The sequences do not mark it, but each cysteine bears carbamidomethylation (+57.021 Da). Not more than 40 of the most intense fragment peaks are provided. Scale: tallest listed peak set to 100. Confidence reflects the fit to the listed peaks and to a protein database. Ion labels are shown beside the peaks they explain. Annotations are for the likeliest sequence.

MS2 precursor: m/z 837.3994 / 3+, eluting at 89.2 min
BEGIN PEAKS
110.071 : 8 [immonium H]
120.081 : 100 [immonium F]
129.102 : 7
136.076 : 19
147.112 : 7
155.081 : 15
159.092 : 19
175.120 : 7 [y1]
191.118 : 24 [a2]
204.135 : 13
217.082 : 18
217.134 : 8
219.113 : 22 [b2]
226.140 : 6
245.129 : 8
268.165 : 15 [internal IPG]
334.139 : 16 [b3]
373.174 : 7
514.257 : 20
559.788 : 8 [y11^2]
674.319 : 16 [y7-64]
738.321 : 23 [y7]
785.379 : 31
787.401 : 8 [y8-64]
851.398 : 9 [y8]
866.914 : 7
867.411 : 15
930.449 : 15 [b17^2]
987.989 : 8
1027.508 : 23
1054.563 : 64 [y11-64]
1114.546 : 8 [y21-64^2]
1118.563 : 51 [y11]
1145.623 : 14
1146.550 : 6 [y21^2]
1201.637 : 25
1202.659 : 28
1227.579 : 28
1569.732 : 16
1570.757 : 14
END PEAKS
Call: FADENFSVMHTIPGLLSM[+15.9949]ANSGR (prob. 0.90)
Mods: oxidation on M18 | Calculated monoisotopic mass: 2509.1730 Da | Backbone bonds with an ion: 7 of 22 | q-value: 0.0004 | Protein: Peptidyl-prolyl cis-trans isomerase (LOC101251734, A0A3Q7IQ99) | Order not fixed by the main ion series: F1-A2, E4-I12, P13-L15, M18-G22

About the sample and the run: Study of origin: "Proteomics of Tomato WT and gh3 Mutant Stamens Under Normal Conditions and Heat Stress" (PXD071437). The sample was taken from Solanum lycopersicum. Sample details: strain: Micro-Tom; material: stamens from 10 mm floral buds. Enzyme used for proteolysis: trypsin. The mass spectrometer used for acquisition was Q Exactive.